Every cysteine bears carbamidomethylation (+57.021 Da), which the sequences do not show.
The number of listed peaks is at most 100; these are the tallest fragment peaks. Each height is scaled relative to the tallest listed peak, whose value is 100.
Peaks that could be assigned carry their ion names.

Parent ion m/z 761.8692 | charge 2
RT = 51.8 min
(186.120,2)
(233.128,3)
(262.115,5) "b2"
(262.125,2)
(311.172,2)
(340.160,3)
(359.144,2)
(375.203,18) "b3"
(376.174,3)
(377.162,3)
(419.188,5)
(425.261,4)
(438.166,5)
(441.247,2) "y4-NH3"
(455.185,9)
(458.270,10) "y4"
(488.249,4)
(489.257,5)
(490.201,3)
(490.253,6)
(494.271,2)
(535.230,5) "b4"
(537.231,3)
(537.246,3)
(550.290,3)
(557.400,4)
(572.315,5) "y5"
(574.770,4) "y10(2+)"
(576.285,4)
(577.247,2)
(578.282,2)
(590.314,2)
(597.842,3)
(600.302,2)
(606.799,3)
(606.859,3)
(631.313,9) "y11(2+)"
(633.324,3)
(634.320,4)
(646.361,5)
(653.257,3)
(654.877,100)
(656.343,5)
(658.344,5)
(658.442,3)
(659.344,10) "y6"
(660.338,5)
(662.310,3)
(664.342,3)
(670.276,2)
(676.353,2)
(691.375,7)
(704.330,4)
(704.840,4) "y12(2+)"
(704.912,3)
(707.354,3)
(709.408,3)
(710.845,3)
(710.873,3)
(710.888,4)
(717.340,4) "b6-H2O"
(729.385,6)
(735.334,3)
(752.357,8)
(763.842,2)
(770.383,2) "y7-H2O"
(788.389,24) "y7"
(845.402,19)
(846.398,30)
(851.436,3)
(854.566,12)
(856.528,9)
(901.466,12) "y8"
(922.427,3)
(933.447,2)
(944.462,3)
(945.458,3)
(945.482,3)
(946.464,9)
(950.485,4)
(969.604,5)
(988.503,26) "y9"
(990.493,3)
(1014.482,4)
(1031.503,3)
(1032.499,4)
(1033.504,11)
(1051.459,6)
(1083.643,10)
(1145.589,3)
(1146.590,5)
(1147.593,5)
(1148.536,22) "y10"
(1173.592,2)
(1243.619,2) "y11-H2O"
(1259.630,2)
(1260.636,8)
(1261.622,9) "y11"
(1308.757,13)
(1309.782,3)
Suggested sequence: NFLCSLESNPSVR
Certainty: 99%
Mods: only the fixed ones | Molecular formula: C64H103N19O22S | Share of listed intensity explained: 27% | Backbone bonds with an ion: 9 of 12 | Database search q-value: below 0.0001 | Protein: Indoleamine 2,3-dioxygenase 1 (IDO1, P14902) | Location: 305-317 | Order not shown by the fragments: P10-R13
Further peaks fit a co-eluting peptide: NVPQNDPVTVVVLK [z=2] - b3 311.172, y5 557.400, y8 854.566, y10 1083.643

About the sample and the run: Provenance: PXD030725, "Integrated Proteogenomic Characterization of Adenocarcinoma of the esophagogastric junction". Source organism: Homo sapiens. Tissue ground under liquid nitrogen, lysed, TCA precipitated, trypsin digested; phosphopeptides enriched by IMAC; nanoElute reversed-phase gradient, timsTOF Pro in PASEF mode. Experimental condition: material: esophagogastric junction tissue. The peptides result from digestion with trypsin.